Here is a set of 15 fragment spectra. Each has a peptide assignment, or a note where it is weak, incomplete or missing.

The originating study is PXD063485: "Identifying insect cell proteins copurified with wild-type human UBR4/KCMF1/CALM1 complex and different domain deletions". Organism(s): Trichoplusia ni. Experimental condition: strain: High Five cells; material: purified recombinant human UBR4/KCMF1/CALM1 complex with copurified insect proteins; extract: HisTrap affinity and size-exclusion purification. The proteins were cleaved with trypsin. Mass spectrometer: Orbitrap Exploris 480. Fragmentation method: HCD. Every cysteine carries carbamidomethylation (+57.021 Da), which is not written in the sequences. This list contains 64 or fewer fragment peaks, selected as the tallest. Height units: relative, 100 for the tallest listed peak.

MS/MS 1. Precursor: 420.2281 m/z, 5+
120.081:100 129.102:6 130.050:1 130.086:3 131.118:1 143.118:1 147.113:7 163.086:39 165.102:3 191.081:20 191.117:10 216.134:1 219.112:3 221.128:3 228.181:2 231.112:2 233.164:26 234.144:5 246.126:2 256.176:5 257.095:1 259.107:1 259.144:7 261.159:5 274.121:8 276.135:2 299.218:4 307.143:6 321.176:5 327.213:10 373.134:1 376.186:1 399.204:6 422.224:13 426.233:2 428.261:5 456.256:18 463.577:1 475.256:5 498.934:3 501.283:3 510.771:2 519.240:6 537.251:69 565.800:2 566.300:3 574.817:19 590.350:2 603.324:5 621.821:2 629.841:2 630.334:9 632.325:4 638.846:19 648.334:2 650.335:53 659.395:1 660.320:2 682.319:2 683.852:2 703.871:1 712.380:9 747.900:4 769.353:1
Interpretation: no reliable match

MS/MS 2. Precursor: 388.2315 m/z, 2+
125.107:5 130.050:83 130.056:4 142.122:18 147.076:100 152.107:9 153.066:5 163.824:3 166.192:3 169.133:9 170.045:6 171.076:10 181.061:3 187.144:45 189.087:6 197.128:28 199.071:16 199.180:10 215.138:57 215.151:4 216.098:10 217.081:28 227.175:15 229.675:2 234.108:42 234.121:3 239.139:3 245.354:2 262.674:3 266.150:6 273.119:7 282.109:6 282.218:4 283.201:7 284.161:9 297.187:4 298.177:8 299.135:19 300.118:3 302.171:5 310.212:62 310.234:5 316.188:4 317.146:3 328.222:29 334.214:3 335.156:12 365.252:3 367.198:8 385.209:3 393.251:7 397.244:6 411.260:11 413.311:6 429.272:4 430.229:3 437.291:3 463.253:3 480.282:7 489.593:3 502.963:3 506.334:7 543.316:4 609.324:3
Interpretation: LTLLTSQ
Confidence: moderate, 65%
Other contenders: none of these - very low, 35%
What each peak is:
125.107 5 unknown
130.050 83 y1-17
130.056 4 unknown
142.122 18 unknown
147.076 100 y1
152.107 9 unknown
153.066 5 unknown
163.824 3 unknown
166.192 3 unknown
169.133 9 unknown
170.045 6 unknown
171.076 10 internal-TS-18
181.061 3 unknown
187.144 45 a2
189.087 6 internal-TS
197.128 28 b2-18
199.071 16 unknown
199.180 10 internal-LL-28
215.138 57 b2
215.151 4 unknown
216.098 10 y2-18
217.081 28 y2-17
227.175 15 internal-LL
229.675 2 unknown
234.108 42 y2
234.121 3 unknown
239.139 3 unknown
245.354 2 unknown
262.674 3 unknown
266.150 6 unknown
273.119 7 unknown
282.109 6 unknown
282.218 4 unknown
283.201 7 unknown
284.161 9 internal-LTS-18
297.187 4 unknown
298.177 8 unknown
299.135 19 unknown
300.118 3 unknown
302.171 5 internal-LTS
310.212 62 b3-18
310.234 5 unknown
316.188 4 unknown
317.146 3 y3-18
328.222 29 b3
334.214 3 unknown
335.156 12 y3
365.252 3 unknown
367.198 8 unknown
385.209 3 unknown
393.251 7 unknown
397.244 6 unknown
411.260 11 unknown
413.311 6 unknown
429.272 4 internal-TLLT
430.229 3 y4-18
437.291 3 unknown
463.253 3 unknown
480.282 7 unknown
489.593 3 unknown
502.963 3 unknown
506.334 7 unknown
543.316 4 y5-18
609.324 3 unknown

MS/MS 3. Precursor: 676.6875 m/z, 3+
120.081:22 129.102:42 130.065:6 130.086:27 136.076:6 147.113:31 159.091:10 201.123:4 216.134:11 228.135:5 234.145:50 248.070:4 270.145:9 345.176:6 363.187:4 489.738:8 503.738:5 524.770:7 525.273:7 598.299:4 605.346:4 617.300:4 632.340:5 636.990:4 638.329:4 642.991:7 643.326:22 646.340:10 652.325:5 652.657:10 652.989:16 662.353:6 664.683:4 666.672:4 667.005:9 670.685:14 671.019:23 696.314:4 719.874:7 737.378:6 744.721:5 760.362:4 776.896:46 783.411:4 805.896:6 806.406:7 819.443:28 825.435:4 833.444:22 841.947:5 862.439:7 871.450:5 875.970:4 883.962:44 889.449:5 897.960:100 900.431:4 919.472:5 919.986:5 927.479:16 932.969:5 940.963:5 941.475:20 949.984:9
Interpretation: SSLLSRFTRNEFNLESK
Confidence: high, 90%
Other contenders: n/a
Modified residues: none
Calculated mass: 2027.0436 Da
Cleavages seen: 6 of 16
From protein: Ras-related protein Rab-11A (LOC113496854, A0A7E5VUJ8)
Species: Trichoplusia ni
Residues the ladder does not order: S1-E11
What each peak is:
120.081 22 imm F
129.102 42 y1-18
130.065 6 unknown
130.086 27 y1-17
136.076 6 unknown
147.113 31 y1
159.091 10 unknown
201.123 4 internal-SL
216.134 11 y2-18
228.135 5 internal-NL
234.145 50 y2
248.070 4 unknown
270.145 9 b3-18
345.176 6 y3-18
363.187 4 y3
489.738 8 unknown
503.738 5 unknown
524.770 7 unknown
525.273 7 unknown
598.299 4 unknown
605.346 4 unknown
617.300 4 unknown
632.340 5 unknown
636.990 4 unknown
638.329 4 unknown
642.991 7 unknown
643.326 22 unknown
646.340 10 b11(2+)
652.325 5 unknown
652.657 10 unknown
652.989 16 unknown
662.353 6 unknown
664.683 4 unknown
666.672 4 unknown
667.005 9 unknown
670.685 14 prec-18(3+)
671.019 23 prec-18(3+) isotope
696.314 4 unknown
719.874 7 b12(2+)
737.378 6 y6
744.721 5 unknown
760.362 4 unknown
776.896 46 b13(2+)
783.411 4 unknown
805.896 6 y13-17(2+)
806.406 7 unknown
819.443 28 unknown
825.435 4 unknown
833.444 22 b14(2+)
841.947 5 unknown
862.439 7 y14-17(2+)
871.450 5 unknown
875.970 4 unknown
883.962 44 unknown
889.449 5 b15-17(2+)
897.960 100 b15(2+)
900.431 4 unknown
919.472 5 unknown
919.986 5 unknown
927.479 16 unknown
932.969 5 b16-17(2+)
940.963 5 unknown
941.475 20 b16(2+)
949.984 9 unknown

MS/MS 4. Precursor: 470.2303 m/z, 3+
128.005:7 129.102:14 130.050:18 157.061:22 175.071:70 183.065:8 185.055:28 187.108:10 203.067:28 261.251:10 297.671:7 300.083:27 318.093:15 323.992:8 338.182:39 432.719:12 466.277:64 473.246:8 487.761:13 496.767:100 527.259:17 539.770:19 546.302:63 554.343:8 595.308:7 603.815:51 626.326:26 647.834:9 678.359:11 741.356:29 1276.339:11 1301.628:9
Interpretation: DSDVGRTPDYRK
Confidence: high, 90%
Other contenders: n/a
Modified residues: none
Calculated mass: 1407.6743 Da
Cleavages seen: 5 of 11
From protein: Heterogeneous nuclear ribonucleoprotein R (LOC113496737, A0A7E5VUB5)
Species: Trichoplusia ni
Residues the ladder does not order: D1-S2, G5-T7, P8-D9, Y10-K12
What each peak is:
128.005 7 unknown
129.102 14 y1-18
130.050 18 unknown
157.061 22 unknown
175.071 70 a2
183.065 8 unknown
185.055 28 b2-18
187.108 10 unknown
203.067 28 b2
261.251 10 unknown
297.671 7 unknown
300.083 27 b3-18
318.093 15 b3
323.992 8 unknown
338.182 39 unknown
432.719 12 unknown
466.277 64 y3
473.246 8 unknown
487.761 13 y8-18(2+)
496.767 100 y8(2+)
527.259 17 unknown
539.770 19 unknown
546.302 63 y9(2+)
554.343 8 unknown
595.308 7 y10-17(2+)
603.815 51 y10(2+)
626.326 26 unknown
647.834 9 unknown
678.359 11 y5
741.356 29 unknown
1276.339 11 unknown
1301.628 9 unknown

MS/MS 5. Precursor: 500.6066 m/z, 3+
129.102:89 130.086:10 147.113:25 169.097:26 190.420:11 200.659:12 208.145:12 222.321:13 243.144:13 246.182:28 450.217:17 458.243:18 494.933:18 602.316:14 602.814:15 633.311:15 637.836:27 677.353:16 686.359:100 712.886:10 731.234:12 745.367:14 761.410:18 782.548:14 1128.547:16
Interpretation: KPAAENKKEEEVK
Confidence: very high, 99%
Other contenders: n/a
Modified residues: none
Calculated mass: 1498.7991 Da
Cleavages seen: 7 of 12
From protein: ATPase family AAA domain-containing protein 2-like isoform X1 (LOC113497829, A0A7E5VYJ1)
Species: Trichoplusia ni
Residues the ladder does not order: A4-K7
What each peak is:
129.102 89 y1-18
130.086 10 y1-17
147.113 25 y1
169.097 26 internal-PA
190.420 11 unknown
200.659 12 unknown
208.145 12 b2-18
222.321 13 unknown
243.144 13 internal-NK
246.182 28 y2
450.217 17 unknown
458.243 18 unknown
494.933 18 prec-17(3+)
602.316 14 y10(2+)
602.814 15 y10(2+) isotope
633.311 15 y5
637.836 27 y11(2+)
677.353 16 b12(2+)
686.359 100 y12(2+)
712.886 10 unknown
731.234 12 unknown
745.367 14 unknown
761.410 18 y6
782.548 14 unknown
1128.547 16 unknown

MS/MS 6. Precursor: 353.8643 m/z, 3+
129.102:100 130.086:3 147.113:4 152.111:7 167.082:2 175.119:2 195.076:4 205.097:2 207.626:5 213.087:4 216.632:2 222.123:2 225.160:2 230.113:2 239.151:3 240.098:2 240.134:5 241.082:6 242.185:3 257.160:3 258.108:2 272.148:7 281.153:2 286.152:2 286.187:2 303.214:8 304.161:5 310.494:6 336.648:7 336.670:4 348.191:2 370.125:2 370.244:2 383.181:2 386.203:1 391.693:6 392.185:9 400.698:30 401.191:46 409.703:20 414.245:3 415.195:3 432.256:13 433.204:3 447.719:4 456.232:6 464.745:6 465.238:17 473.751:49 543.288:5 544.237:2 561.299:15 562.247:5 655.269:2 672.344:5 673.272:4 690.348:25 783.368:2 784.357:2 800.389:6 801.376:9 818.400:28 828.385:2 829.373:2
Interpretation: LKQEEERK
Confidence: very high, 98%
Other contenders: n/a
Modified residues: none
Calculated mass: 1058.5720 Da
Cleavages seen: 7 of 7
From protein: Protein lap4 isoform X1 (LOC113496801, A0A7E5VUW9)
Species: Trichoplusia ni
Residues the ladder does not order: none
What each peak is:
129.102 100 y1-18
130.086 3 y1-17
147.113 4 y1
152.111 7 y2(2+)
167.082 2 unknown
175.119 2 unknown
195.076 4 unknown
205.097 2 unknown
207.626 5 y3-18(2+)
213.087 4 unknown
216.632 2 y3(2+)
222.123 2 unknown
225.160 2 b2-17
230.113 2 internal-QE-28
239.151 3 unknown
240.098 2 internal-QE-18
240.134 5 unknown
241.082 6 unknown
242.185 3 b2
257.160 3 internal-KQ
258.108 2 internal-QE
272.148 7 y4-18(2+)
281.153 2 y4(2+)
286.152 2 internal-ER
286.187 2 y2-17
303.214 8 y2
304.161 5 unknown
310.494 6 unknown
336.648 7 unknown
336.670 4 y5-18(2+)
348.191 2 prec-17(3+)
370.125 2 unknown
370.244 2 b3
383.181 2 unknown
386.203 1 internal-KQE
391.693 6 unknown
392.185 9 unknown
400.698 30 y6-18(2+)
401.191 46 y6-17(2+)
409.703 20 y6(2+)
414.245 3 y3-18
415.195 3 internal-EER
432.256 13 y3
433.204 3 unknown
447.719 4 unknown
456.232 6 unknown
464.745 6 y7-18(2+)
465.238 17 y7-17(2+)
473.751 49 y7(2+)
543.288 5 y4-18
544.237 2 internal-EEER
561.299 15 y4
562.247 5 unknown
655.269 2 unknown
672.344 5 unknown
673.272 4 unknown
690.348 25 y5
783.368 2 unknown
784.357 2 unknown
800.389 6 y6-18
801.376 9 y6-17
818.400 28 y6
828.385 2 unknown
829.373 2 unknown

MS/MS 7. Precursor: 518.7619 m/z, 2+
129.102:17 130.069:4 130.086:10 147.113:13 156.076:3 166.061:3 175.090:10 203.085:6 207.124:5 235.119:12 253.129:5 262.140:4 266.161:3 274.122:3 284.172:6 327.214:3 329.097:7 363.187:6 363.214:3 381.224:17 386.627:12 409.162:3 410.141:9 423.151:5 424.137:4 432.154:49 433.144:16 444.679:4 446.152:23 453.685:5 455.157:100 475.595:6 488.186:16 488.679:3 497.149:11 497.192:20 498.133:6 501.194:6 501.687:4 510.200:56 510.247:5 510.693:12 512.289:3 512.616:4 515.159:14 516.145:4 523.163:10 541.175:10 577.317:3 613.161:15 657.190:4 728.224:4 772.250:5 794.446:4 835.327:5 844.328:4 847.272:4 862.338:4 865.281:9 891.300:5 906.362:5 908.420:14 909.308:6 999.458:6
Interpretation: KSEDTITDK
Confidence: high, 85%
Other contenders: none of these - very low, 15%
Modified residues: none
Calculated mass: 1035.5084 Da
Cleavages seen: 5 of 8
From protein: Protein split ends isoform X1 (LOC113492996, A0A7E5VE49)
Species: Trichoplusia ni
Residues the ladder does not order: S2-D4, T5-I6
What each peak is:
129.102 17 y1-18
130.069 4 unknown
130.086 10 y1-17
147.113 13 y1
156.076 3 unknown
166.061 3 unknown
175.090 10 unknown
203.085 6 unknown
207.124 5 unknown
235.119 12 unknown
253.129 5 unknown
262.140 4 y2
266.161 3 unknown
274.122 3 unknown
284.172 6 unknown
327.214 3 unknown
329.097 7 unknown
363.187 6 y3
363.214 3 unknown
381.224 17 unknown
386.627 12 unknown
409.162 3 unknown
410.141 9 unknown
423.151 5 unknown
424.137 4 unknown
432.154 49 unknown
433.144 16 unknown
444.679 4 unknown
446.152 23 unknown
453.685 5 unknown
455.157 100 unknown
475.595 6 unknown
488.186 16 unknown
488.679 3 unknown
497.149 11 unknown
497.192 20 unknown
498.133 6 unknown
501.194 6 unknown
501.687 4 unknown
510.200 56 unknown
510.247 5 prec-17(2+)
510.693 12 unknown
512.289 3 unknown
512.616 4 unknown
515.159 14 unknown
516.145 4 unknown
523.163 10 unknown
541.175 10 unknown
577.317 3 y5
613.161 15 unknown
657.190 4 unknown
728.224 4 unknown
772.250 5 unknown
794.446 4 unknown
835.327 5 unknown
844.328 4 unknown
847.272 4 unknown
862.338 4 unknown
865.281 9 unknown
891.300 5 unknown
906.362 5 unknown
908.420 14 y8
909.308 6 unknown
999.458 6 unknown

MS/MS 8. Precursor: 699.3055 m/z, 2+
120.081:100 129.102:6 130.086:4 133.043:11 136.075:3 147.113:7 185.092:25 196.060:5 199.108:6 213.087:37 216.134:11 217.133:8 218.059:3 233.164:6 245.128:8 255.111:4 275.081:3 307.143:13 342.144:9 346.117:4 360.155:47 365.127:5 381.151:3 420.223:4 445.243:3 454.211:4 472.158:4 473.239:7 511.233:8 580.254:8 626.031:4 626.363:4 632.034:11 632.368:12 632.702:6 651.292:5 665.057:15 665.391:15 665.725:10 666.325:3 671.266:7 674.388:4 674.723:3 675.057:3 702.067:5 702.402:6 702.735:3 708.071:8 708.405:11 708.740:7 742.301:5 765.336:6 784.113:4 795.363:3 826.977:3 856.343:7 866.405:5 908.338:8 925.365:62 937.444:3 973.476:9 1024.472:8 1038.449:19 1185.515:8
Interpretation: none found

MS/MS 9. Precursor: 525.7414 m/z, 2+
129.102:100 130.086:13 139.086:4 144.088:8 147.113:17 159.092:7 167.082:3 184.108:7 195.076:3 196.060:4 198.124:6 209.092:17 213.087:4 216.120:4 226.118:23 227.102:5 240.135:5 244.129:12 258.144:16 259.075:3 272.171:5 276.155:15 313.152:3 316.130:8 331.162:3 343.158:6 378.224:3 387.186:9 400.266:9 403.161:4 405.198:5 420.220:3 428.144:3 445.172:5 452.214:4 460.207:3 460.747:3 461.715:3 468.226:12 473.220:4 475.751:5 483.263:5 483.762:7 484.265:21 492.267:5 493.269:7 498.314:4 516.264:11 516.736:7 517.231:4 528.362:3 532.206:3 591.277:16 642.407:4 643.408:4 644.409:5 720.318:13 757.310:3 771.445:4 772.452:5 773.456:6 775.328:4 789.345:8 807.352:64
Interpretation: DKSEWEEK
Confidence: very high, 99%
Other contenders: n/a
Modified residues: none
Calculated mass: 1049.4666 Da
Cleavages seen: 7 of 7
From protein: FACT complex subunit SSRP1 (LOC113501845, A0A7E5WEV0)
Species: Trichoplusia ni
Residues the ladder does not order: none
What each peak is:
129.102 100 y1-18
130.086 13 y1-17
139.086 4 unknown
144.088 8 unknown
147.113 17 y1
159.092 7 imm W
167.082 3 unknown
184.108 7 unknown
195.076 3 unknown
196.060 4 unknown
198.124 6 unknown
209.092 17 unknown
213.087 4 unknown
216.120 4 unknown
226.118 23 b2-18
227.102 5 b2-17
240.135 5 unknown
244.129 12 b2
258.144 16 y2-18
259.075 3 unknown
272.171 5 unknown
276.155 15 y2
313.152 3 b3-18
316.130 8 internal-EW
331.162 3 b3
343.158 6 unknown
378.224 3 unknown
387.186 9 y3-18
400.266 9 unknown
403.161 4 internal-SEW
405.198 5 y3
420.220 3 unknown
428.144 3 unknown
445.172 5 internal-EWE
452.214 4 unknown
460.207 3 b4
460.747 3 unknown
461.715 3 unknown
468.226 12 y7(2+)
473.220 4 unknown
475.751 5 unknown
483.263 5 unknown
483.762 7 unknown
484.265 21 unknown
492.267 5 unknown
493.269 7 unknown
498.314 4 unknown
516.264 11 unknown
516.736 7 prec-18(2+)
517.231 4 prec-17(2+)
528.362 3 unknown
532.206 3 internal-SEWE
591.277 16 y4
642.407 4 unknown
643.408 4 unknown
644.409 5 unknown
720.318 13 y5
757.310 3 b6-18
771.445 4 unknown
772.452 5 unknown
773.456 6 unknown
775.328 4 b6
789.345 8 y6-18
807.352 64 y6

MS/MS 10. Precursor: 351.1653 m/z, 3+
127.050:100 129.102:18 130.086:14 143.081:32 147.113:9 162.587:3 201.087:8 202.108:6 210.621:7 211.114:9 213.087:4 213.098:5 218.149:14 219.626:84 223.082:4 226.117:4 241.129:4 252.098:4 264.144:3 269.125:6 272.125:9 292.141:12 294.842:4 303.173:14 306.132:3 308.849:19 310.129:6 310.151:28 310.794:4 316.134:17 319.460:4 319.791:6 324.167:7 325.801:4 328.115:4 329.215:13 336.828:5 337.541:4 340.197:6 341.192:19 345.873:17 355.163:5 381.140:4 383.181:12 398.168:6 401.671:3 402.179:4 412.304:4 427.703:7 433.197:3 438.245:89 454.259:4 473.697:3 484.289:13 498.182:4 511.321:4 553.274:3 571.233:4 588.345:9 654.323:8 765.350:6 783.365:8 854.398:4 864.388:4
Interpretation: no confident match

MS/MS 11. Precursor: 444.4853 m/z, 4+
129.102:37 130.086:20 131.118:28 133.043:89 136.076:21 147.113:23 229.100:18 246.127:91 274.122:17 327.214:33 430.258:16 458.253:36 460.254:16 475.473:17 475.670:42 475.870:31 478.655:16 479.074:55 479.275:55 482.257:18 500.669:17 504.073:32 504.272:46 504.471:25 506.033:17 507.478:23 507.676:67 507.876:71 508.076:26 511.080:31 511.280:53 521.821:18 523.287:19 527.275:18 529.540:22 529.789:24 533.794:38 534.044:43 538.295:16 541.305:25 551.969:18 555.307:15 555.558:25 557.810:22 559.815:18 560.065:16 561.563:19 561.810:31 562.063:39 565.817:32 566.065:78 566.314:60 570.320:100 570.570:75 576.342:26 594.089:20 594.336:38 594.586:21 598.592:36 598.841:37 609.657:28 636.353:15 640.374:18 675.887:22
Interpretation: no confident match

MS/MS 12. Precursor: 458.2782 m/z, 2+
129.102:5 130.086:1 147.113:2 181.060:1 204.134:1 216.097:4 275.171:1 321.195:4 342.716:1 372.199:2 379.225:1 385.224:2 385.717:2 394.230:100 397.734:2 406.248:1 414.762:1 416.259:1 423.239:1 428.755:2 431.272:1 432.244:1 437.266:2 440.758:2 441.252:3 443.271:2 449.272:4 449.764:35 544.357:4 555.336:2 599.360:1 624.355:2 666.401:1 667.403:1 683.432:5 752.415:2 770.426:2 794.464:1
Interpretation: SQRLRAGK
Confidence: very high, 99%
Other contenders: n/a
Modified residues: none
Calculated mass: 914.5410 Da
Cleavages seen: 7 of 7
From protein: 60S ribosomal protein L4 (LOC113508986, A0A7E5X5U8)
Species: Trichoplusia ni
Residues the ladder does not order: none
What each peak is:
129.102 5 y1-18
130.086 1 y1-17
147.113 2 y1
181.060 1 unknown
204.134 1 y2
216.097 4 b2
275.171 1 y3
321.195 4 b5(2+)
342.716 1 unknown
372.199 2 b3
379.225 1 unknown
385.224 2 b7(2+)
385.717 2 unknown
394.230 100 unknown
397.734 2 unknown
406.248 1 y7-17(2+)
414.762 1 y7(2+)
416.259 1 unknown
423.239 1 unknown
428.755 2 unknown
431.272 1 y4
432.244 1 unknown
437.266 2 unknown
440.758 2 unknown
441.252 3 unknown
443.271 2 unknown
449.272 4 prec-18(2+)
449.764 35 prec-17(2+)
544.357 4 y5
555.336 2 unknown
599.360 1 unknown
624.355 2 b5-17
666.401 1 unknown
667.403 1 unknown
683.432 5 y6-17
752.415 2 b7-17
770.426 2 unknown
794.464 1 unknown

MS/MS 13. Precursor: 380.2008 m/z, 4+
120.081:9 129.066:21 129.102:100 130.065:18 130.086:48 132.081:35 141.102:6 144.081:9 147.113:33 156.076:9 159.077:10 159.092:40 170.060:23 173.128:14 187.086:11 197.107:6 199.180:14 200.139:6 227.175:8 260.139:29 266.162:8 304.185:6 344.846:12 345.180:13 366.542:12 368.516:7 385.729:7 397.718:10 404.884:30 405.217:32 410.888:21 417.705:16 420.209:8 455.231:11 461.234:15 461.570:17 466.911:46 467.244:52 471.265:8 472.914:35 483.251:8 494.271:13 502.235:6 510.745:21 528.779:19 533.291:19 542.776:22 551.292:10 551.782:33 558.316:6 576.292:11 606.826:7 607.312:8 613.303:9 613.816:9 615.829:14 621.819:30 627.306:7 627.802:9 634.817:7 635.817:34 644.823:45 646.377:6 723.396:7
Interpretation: TWDRFQMRIHK
Confidence: high, 85%
Other contenders: none of these - very low, 15%
Modified residues: none
Calculated mass: 1516.7721 Da
Cleavages seen: 4 of 10
From protein: Small ribosomal subunit protein uS10 (LOC113494440, A0A7E5VJV1)
Species: Trichoplusia ni
Residues the ladder does not order: R4-H10
What each peak is:
120.081 9 imm F
129.066 21 unknown
129.102 100 y1-18
130.065 18 unknown
130.086 48 y1-17
132.081 35 unknown
141.102 6 unknown
144.081 9 unknown
147.113 33 y1
156.076 9 unknown
159.077 10 unknown
159.092 40 imm W
170.060 23 unknown
173.128 14 unknown
187.086 11 unknown
197.107 6 unknown
199.180 14 unknown
200.139 6 unknown
227.175 8 unknown
260.139 29 a2
266.162 8 y2-18
304.185 6 unknown
344.846 12 unknown
345.180 13 unknown
366.542 12 unknown
368.516 7 unknown
385.729 7 unknown
397.718 10 unknown
404.884 30 unknown
405.217 32 unknown
410.888 21 y9(3+)
417.705 16 unknown
420.209 8 unknown
455.231 11 unknown
461.234 15 unknown
461.570 17 unknown
466.911 46 unknown
467.244 52 unknown
471.265 8 unknown
472.914 35 y10(3+)
483.251 8 unknown
494.271 13 unknown
502.235 6 unknown
510.745 21 unknown
528.779 19 unknown
533.291 19 unknown
542.776 22 unknown
551.292 10 unknown
551.782 33 unknown
558.316 6 y8(2+)
576.292 11 unknown
606.826 7 y9-18(2+)
607.312 8 y9-17(2+)
613.303 9 unknown
613.816 9 unknown
615.829 14 y9(2+)
621.819 30 unknown
627.306 7 unknown
627.802 9 unknown
634.817 7 unknown
635.817 34 unknown
644.823 45 unknown
646.377 6 unknown
723.396 7 unknown

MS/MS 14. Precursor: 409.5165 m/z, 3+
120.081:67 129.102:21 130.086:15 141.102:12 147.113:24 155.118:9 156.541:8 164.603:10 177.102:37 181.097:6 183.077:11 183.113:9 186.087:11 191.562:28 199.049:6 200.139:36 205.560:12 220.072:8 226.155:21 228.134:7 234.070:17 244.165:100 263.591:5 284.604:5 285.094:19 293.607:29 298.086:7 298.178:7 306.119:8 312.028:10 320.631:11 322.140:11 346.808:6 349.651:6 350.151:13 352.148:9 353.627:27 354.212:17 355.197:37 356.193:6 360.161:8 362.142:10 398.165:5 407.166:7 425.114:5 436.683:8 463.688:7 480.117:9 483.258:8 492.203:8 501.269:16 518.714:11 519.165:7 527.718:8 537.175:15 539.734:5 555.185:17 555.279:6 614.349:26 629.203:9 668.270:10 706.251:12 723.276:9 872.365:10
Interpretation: unidentified

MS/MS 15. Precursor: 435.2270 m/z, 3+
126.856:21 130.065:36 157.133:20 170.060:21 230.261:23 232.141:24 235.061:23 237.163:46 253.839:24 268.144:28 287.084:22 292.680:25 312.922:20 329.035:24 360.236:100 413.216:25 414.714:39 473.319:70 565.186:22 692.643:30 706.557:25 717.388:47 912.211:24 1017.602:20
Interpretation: unidentified